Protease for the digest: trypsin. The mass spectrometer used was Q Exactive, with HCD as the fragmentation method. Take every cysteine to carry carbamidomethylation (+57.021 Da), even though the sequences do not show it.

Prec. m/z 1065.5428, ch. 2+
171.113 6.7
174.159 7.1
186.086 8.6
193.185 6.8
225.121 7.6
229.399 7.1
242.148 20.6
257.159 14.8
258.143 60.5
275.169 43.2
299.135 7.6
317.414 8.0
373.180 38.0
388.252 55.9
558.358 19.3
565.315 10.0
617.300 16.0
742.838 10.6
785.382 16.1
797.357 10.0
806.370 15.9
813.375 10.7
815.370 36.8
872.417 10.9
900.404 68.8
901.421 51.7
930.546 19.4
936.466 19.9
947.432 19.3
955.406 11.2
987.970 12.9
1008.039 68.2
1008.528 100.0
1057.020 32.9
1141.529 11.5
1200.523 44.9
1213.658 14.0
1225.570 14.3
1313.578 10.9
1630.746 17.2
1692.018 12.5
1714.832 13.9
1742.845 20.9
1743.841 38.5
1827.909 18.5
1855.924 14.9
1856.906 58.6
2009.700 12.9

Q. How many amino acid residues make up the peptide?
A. Residue count: 20.

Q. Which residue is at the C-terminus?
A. That is lysine (K).

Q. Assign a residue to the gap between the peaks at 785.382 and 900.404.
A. The spacing of 115.022 matches aspartate (D), whose residue mass is 115.027.

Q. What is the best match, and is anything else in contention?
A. DTRPFPADQGDLSTAGLLQK
Posterior probability: 99%

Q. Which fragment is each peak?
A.
int. GL 171.113
int. QG 186.086
int. LQ 242.148
y2-H2O 257.159
y2-NH3 258.143
y2 275.169
b3 373.180
y3 388.252
y5 558.358
b5 617.300
b14-NH3²⁺ 742.838
b7 785.382
b16-H2O²⁺ 806.370
b16²⁺ 815.370
a8 872.417
b8 900.404
y9 930.546
y19²⁺ 1008.039
prec-NH3²⁺ 1057.020
b11 1200.523
y12-NH3 1213.658
b12 1313.578
a17 1714.832
b17 1742.845
b17+i 1743.841
a18 1827.909
b18 1855.924

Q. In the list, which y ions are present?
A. y2, y3, y5, y9 and y19.

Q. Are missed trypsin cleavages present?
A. The peptide contains none.

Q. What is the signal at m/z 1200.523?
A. What appears at m/z 1200.523 is b11, namely the first 11 residues (DTRPFPADQGD), charge 1+.